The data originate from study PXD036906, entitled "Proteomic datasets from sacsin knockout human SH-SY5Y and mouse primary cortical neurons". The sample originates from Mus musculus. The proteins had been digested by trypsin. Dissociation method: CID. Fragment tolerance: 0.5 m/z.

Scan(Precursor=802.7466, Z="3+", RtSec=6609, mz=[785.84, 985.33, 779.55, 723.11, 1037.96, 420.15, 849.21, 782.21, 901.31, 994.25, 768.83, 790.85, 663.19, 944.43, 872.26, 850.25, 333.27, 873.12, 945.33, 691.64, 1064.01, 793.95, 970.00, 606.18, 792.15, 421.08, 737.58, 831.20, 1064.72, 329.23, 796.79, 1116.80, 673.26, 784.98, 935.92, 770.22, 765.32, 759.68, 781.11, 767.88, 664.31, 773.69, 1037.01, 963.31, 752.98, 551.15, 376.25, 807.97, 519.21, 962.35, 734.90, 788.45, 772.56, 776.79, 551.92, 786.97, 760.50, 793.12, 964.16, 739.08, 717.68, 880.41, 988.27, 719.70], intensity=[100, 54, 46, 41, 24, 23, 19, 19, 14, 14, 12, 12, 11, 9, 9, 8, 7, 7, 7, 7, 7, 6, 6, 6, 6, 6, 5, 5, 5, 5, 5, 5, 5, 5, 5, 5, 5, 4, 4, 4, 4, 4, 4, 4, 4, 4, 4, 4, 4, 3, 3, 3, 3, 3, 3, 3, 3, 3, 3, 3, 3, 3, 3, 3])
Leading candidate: (+229.16)-VPC(+57.02)LASMIEDVLGEGSVSASR
Probability correct: 90%
Precursor error: +1.9 ppm | Intensity explained: 50% | From protein: Eukaryotic translation initiation factor 4E transporter (Eif4enif1, Q9EST3) | Location: 315-335 | Organism: Mus musculus | Order taken from the database: P2-M7, I8-V11, A19-R21
Ion assignments: {"420.15": "y4", "519.21": "y5 +V", "606.18": "y6 +S", "663.19": "y7 +G", "792.15": "y8 +E", "849.21": "y9 +G", "962.35": "y10 +L", "329.23": "b1 +(+229.16)-V", "988.27": "b7", "723.11": "b11^2+", "779.55": "b12^2+ +L", "872.26": "b14^2+ +GE", "901.31": "b15^2+ +G", "944.43": "b16^2+ +S", "994.25": "b17^2+ +V", "1037.96": "b18^2+ +S", "985.33": "b17-H2O^2+", "421.08": "y4 iso1", "664.31": "y7 iso1", "793.12": "y8 iso1", "850.25": "y9 iso1"}